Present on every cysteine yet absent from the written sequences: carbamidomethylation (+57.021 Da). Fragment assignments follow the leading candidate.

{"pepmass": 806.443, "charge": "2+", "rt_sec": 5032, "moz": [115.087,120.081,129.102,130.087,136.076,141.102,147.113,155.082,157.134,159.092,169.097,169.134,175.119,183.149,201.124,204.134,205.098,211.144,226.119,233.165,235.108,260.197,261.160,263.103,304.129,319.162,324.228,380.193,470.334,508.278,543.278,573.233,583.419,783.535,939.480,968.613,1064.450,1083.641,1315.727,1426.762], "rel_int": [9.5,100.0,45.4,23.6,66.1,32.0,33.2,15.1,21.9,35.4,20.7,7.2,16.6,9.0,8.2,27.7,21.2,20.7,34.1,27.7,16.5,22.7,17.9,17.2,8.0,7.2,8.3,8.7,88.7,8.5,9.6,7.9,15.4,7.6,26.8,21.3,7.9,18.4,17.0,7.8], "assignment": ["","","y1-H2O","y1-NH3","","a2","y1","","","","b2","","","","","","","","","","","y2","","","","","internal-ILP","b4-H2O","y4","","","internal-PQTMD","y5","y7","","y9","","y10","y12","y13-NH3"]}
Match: APQTMDGQSILPLLK
Certainty: 0.99
Modifications: none | Stretches of unproven order: A1-P2, T4-M5, G7-Q8, S9-I10, P12-L13

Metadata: Proteins were subjected to digestion with trypsin. Acquired on Q Exactive.